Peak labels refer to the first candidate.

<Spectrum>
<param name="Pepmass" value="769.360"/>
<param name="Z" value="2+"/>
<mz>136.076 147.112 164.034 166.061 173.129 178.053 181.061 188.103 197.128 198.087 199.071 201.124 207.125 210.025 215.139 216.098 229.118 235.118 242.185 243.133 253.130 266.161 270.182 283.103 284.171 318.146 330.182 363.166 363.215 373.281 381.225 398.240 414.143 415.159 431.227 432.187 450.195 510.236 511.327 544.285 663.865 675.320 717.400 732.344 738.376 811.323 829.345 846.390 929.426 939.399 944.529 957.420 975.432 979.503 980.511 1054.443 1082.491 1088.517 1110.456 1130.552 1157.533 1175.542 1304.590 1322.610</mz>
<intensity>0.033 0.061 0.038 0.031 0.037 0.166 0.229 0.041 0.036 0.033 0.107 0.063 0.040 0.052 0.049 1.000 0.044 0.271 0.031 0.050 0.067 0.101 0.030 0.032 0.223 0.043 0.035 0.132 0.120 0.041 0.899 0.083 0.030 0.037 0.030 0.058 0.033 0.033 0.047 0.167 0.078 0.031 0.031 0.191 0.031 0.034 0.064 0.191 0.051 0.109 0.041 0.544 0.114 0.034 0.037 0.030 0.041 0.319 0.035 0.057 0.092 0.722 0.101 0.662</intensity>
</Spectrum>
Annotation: 147.11: y_1 +K, 284.17: y_2 +H, 381.23: y_3 +P, 544.29: y_4 +Y, 675.32: y_5 +M, 732.34: y_6 +G, 846.39: y_7 +N, 975.43: y_8 +T[Formyl], 1088.52: y_9 +L, 1175.54: y_10 +S, 1322.61: y_11 +F, 216.10: b_2 +SQ, 363.17: b_3 +F, 450.20: b_4 +S, 266.16: y_2-H2O, 363.22: y_3-H2O, 957.42: y_8-H2O, 1157.53: y_10-H2O, 1304.59: y_11-H2O, 198.09: b_2-H2O, 199.07: b_2-NH3, 432.19: b_4-H2O, 188.10: a_2, 173.13: SL-CO internal, 201.12: SL internal, 207.13: PH-CO internal, 215.14: LT[Formyl]-CO internal, 235.12: PH internal, 243.13: LT[Formyl] internal, 136.08: imm. Y
Candidates:
* SQFSLT[Formyl]NGMYPHK (90%)
Modified residues: formylation on T6
Monoisotopic mass: 1536.7031 Da
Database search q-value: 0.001
Protein's organism: Mus musculus
Measured neutral mass: 1536.705 Da

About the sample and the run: The sample was sourced from Mus musculus. Sample conditions: strain: EGFP-SSC cell line; material: spermatogonial stem cell lysate; treatment: H3K9me2 peptide bait; time: 48 h differentiation co-culture; extract: biotin-streptavidin peptide pull-down, on-bead digest. Peptides were produced with trypsin as the protease. Instrument used: Orbitrap Fusion Lumos. Fragment m/z values are singly charged equivalents where a charge could be assigned, and as recorded otherwise.